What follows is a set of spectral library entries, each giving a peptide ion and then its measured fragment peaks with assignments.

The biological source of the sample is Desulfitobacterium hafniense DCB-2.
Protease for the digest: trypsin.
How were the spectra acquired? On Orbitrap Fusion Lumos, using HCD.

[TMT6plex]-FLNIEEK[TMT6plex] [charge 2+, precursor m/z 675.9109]
mz=110.072, h=19;
mz=120.082, h=8, assignment=imm(F);
mz=136.077, h=9;
mz=159.093, h=8;
mz=175.120, h=9;
mz=176.161, h=8;
mz=178.250, h=20;
mz=178.256, h=17;
mz=188.161, h=8;
mz=200.141, h=6;
mz=228.136, h=6;
mz=230.172, h=100, assignment=whole tag;
mz=333.695, h=14;
mz=349.247, h=11, assignment=a1;
mz=376.279, h=39, assignment=y1;
mz=377.242, h=22, assignment=b1;
mz=390.717, h=13;
mz=391.219, h=15;
mz=476.311, h=10;
mz=490.326, h=10, assignment=b2;
mz=504.774, h=8;
mz=505.276, h=13;
mz=505.323, h=10, assignment=y2;
mz=528.338, h=6;
mz=529.323, h=11;
mz=529.345, h=7;
mz=547.389, h=6;
mz=604.371, h=12, assignment=b3;
mz=634.367, h=8, assignment=y3;
mz=635.398, h=16;
mz=648.417, h=14;
mz=658.422, h=15;
mz=666.385, h=6;
mz=717.457, h=6, assignment=b4;
mz=846.501, h=11, assignment=b5;
mz=861.496, h=8, assignment=y5;
mz=974.581, h=8, assignment=y6;
mz=1121.650, h=7;
mz=1192.690, h=11;
mz=1195.699, h=8
Conf.: confident

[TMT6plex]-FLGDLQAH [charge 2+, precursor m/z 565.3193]
mz=101.072, h=3, assignment=imm(Q);
mz=110.072, h=35, assignment=imm(H);
mz=120.082, h=1, assignment=imm(F);
mz=156.078, h=64, assignment=y1;
mz=181.110, h=2;
mz=209.105, h=7, assignment=y2-H2O;
mz=227.116, h=17, assignment=y2;
mz=230.172, h=16, assignment=whole tag;
mz=242.152, h=2, assignment=internal-LQ;
mz=286.143, h=2, assignment=internal-LGD;
mz=337.165, h=1, assignment=y3-H2O;
mz=338.149, h=3, assignment=y3-NH3;
mz=349.247, h=5, assignment=a1;
mz=376.280, h=3;
mz=377.243, h=15, assignment=b1;
mz=393.238, h=1;
mz=435.547, h=1;
mz=462.333, h=2, assignment=a2;
mz=468.261, h=1, assignment=y4;
mz=489.365, h=2;
mz=490.328, h=9, assignment=b2;
mz=508.781, h=1;
mz=547.350, h=7, assignment=b3;
mz=569.773, h=1;
mz=584.287, h=1;
mz=586.418, h=3;
mz=590.392, h=4;
mz=598.284, h=5;
mz=662.377, h=100, assignment=b4;
mz=747.467, h=5, assignment=a5;
mz=774.478, h=2;
mz=775.462, h=25, assignment=b5;
mz=792.489, h=10;
mz=816.401, h=3;
mz=875.527, h=8, assignment=a6;
mz=880.400, h=2;
mz=903.522, h=26, assignment=b6;
mz=929.538, h=2;
mz=946.564, h=2, assignment=a7;
mz=974.559, h=5, assignment=b7
Conf.: confident

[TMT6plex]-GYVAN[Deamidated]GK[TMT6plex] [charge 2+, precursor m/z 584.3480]
mz=102.056, h=4;
mz=110.072, h=18;
mz=116.072, h=5;
mz=136.077, h=10, assignment=imm(Y);
mz=156.078, h=4;
mz=173.130, h=4;
mz=173.151, h=4;
mz=175.120, h=4;
mz=176.162, h=5;
mz=178.253, h=32;
mz=188.161, h=9;
mz=198.089, h=8;
mz=229.169, h=6;
mz=230.172, h=76, assignment=whole tag;
mz=230.180, h=5;
mz=259.199, h=8, assignment=a1;
mz=287.194, h=26, assignment=b1;
mz=301.210, h=4;
mz=367.232, h=5;
mz=376.279, h=22, assignment=y1;
mz=422.263, h=27, assignment=a2;
mz=433.301, h=100, assignment=y2;
mz=450.259, h=50, assignment=b2;
mz=502.322, h=7;
mz=521.333, h=11, assignment=a3;
mz=548.329, h=31, assignment=y3;
mz=549.328, h=34, assignment=b3;
mz=575.341, h=5, assignment=prec-H2O++;
mz=619.367, h=24, assignment=y4;
mz=620.365, h=28, assignment=b4;
mz=638.377, h=10;
mz=718.435, h=9, assignment=y5;
mz=735.392, h=63, assignment=b5;
mz=810.425, h=7;
mz=881.501, h=5, assignment=y6;
mz=938.520, h=7;
mz=992.542, h=7;
mz=1009.558, h=25;
mz=1010.557, h=56;
mz=1013.565, h=5
Conf.: confident